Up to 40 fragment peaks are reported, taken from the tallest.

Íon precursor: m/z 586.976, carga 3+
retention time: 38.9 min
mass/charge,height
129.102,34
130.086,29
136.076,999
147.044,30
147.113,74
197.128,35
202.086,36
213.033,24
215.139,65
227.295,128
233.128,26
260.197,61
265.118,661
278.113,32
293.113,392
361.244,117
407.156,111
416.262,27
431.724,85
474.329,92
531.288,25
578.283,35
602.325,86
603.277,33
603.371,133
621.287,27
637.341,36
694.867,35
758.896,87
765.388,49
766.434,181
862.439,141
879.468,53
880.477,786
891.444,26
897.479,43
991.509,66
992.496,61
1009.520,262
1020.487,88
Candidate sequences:
* ELQQRLEPYADQLR | 99%
Calculated monoisotopic mass: 1757.9060 Da | Matched intensity: 33% | Source protein: Apolipoprotein A-IV (APOA4, P06727) | Protein positions: 130-143 | Taxon: Homo sapiens | Neutral mass: 1757.906 Da | Order taken from the database: E1-L2, Q4-E7, Q12-R14
Fragment annotation: {"136.076": "imm Y", "862.439": "y7+", "758.896": "y12++", "602.325": "y5+", "431.724": "y7++", "215.139": "a2+", "879.468": "b7-H2O+", "765.388": "y6+", "897.479": "b7+", "637.341": "b5-H2O+", "694.867": "y11++", "416.262": "y3+", "531.288": "y4+"}

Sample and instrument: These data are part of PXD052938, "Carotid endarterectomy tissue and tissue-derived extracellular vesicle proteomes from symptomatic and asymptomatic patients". Taxon: Homo sapiens. Protein digestion was performed with trypsin. MS/MS on Orbitrap Exploris 480, fragmentation by HCD.